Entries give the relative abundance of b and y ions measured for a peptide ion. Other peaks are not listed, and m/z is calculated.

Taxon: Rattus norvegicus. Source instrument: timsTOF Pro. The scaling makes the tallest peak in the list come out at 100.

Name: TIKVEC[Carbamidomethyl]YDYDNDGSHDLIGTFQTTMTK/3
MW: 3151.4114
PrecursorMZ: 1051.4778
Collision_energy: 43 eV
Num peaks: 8
343.234 99 b3
442.302 100 b4
480.249 69 y4
731.376 72 b6
790.393 90 y14 2+
1222.539 62 b21 2+
1291.544 40 y22 2+
1405.600 49 y24 2+

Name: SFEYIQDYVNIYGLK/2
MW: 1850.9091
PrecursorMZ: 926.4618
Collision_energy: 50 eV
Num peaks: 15
317.218 37 y3
364.150 100 b3
480.282 35 y4
527.214 15 b4
593.366 52 y5
640.298 32 b5
707.409 51 y6
768.356 12 b6
806.477 20 y7
969.540 20 y8
1084.567 63 y9
1212.626 20 y10
1325.710 23 y11
1488.773 15 y12
1617.816 31 y13

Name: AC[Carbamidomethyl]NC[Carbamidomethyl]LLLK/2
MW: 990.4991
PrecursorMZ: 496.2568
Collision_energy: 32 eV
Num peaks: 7
260.197 27 y2
486.365 46 y4
506.149 97 b4
619.233 27 b5
646.396 63 y5
760.439 100 y6
920.469 44 y7

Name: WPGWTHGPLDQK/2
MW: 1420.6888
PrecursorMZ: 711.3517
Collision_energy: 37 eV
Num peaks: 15
275.171 57 y2
390.198 26 y3
527.240 39 b4
600.335 57 y5
657.357 72 y6
765.347 33 b6
794.416 58 y7
822.368 37 b7
895.463 28 y8
1032.505 7 b9
1081.542 33 y9
1138.564 100 y10
1147.532 15 b10
1235.617 35 y11
1275.591 19 b11

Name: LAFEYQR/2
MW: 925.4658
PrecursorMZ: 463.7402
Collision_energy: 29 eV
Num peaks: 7
303.178 6 y2
466.241 38 y3
595.283 14 y4
624.303 4 b5
742.352 100 y5
752.361 5 b6
813.389 40 y6

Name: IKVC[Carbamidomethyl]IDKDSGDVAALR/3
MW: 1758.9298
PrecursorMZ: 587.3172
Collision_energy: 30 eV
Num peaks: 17
251.146 98 b4 2+
341.255 94 b3
430.277 64 y4
501.285 49 b4
529.346 58 y5
573.791 60 y11 2+
614.369 53 b5
616.303 67 b11 2+
630.333 31 y12 2+
644.373 100 y6
701.394 46 y7
710.348 88 y13 2+
759.883 86 y14 2+
788.426 81 y8
823.930 74 y15 2+
903.453 42 y9
1146.575 31 y11

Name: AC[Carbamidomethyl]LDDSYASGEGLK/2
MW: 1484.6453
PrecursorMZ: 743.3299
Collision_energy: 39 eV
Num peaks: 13
232.075 100 b2
260.197 58 y2
446.261 70 y4
460.186 63 b4
503.282 49 y5
590.314 31 y6
661.352 58 y7
824.415 56 y8
911.447 75 y9
983.378 55 b9
1026.474 31 y10
1141.501 67 y11
1254.585 42 y12

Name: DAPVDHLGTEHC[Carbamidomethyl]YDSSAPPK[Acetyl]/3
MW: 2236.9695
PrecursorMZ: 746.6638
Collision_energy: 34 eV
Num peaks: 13
453.714 42 y8 2+
533.729 36 y9 2+
586.770 59 b11 2+
666.780 93 y11 2+
666.786 34 b12 2+
748.317 72 b13 2+
748.362 49 b7
805.831 55 b14 2+
906.420 100 y8
906.432 38 b9
1066.451 48 y9
1172.533 13 b11
1332.564 21 b12